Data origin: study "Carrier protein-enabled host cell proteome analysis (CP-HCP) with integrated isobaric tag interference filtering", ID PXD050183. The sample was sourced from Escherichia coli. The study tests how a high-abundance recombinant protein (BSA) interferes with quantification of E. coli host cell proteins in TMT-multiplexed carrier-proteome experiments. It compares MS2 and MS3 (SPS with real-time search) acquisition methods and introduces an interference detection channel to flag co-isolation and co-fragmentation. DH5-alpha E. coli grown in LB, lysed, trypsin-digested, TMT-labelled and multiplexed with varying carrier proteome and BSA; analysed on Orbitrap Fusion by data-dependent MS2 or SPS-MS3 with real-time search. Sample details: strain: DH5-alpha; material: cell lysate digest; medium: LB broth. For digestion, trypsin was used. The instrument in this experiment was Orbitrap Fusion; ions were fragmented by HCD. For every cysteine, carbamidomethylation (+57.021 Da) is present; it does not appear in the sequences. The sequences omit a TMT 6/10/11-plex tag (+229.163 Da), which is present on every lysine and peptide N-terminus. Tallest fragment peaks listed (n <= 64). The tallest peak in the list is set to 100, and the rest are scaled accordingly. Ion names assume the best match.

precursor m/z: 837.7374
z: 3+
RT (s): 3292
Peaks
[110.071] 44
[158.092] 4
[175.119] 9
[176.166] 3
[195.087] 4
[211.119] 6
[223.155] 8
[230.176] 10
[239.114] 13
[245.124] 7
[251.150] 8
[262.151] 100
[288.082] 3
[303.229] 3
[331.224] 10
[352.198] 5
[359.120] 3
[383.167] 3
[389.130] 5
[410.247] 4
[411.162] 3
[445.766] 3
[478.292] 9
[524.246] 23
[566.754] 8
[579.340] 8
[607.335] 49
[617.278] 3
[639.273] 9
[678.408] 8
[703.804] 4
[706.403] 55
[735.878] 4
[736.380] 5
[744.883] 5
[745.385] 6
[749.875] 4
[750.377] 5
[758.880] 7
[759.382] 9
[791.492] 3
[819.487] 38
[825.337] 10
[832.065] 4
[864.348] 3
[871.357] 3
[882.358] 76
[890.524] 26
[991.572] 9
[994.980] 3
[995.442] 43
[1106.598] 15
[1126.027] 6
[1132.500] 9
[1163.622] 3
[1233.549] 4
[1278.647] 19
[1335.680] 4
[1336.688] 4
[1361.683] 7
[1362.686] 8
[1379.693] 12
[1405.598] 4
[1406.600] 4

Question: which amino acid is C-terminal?
Arginine, i.e. R.

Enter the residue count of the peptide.
The peptide is 21 residues long.

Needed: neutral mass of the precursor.
2510.190 Da; that is (m/z − 1.00728) times 3.

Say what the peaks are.
mz,ion
175.119,y1+ +R
262.151,y2+ +S
524.246,y4+ +FD
639.273,y5+ +D
825.337,y7+ +GE
882.358,y8+ +G
995.442,y9+ +L
1132.500,y10+ +H
566.754,y10++
1233.549,y11+ +T
617.278,y11++
1405.598,y13+ +GD
331.224,b1+ +T
478.292,b2+ +F
607.335,b3+ +E
706.403,b4+ +V
819.487,b5+ +L
890.524,b6+ +A
991.572,b7+ +T
1106.598,b8+ +N(deam)
1163.622,b9+ +G
1278.647,b10+ +D
1379.693,b11+ +T
758.880,b12++ +H
158.092,y1-NH3+
245.124,y2-NH3+
864.348,y8-H2O+
1361.683,b11-H2O+
1362.686,b11-NH3+
749.875,b12-H2O++
750.377,b12-NH3++
303.229,a1+
579.340,a3+
678.408,a4+
791.492,a5+
832.065,prec-NH3+++
211.119,internal-TH-CO
223.155,internal-HL-CO
239.114,internal-TH
251.150,internal-HL
288.082,internal-N(deam)GD
352.198,internal-THL
359.120,internal-GGED
389.130,internal-TN(deam)GD
411.162,internal-GDTH
110.071,imm(H)
759.382,b12++ M+1
1406.600,y13+ M+1

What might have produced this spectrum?
* TFEVLATN(deam)GDTHLGGEDFDSR [very high, 99%]

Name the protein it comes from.
Chaperone protein DnaK (dnaK, P0A6Z0), residues 215 to 235.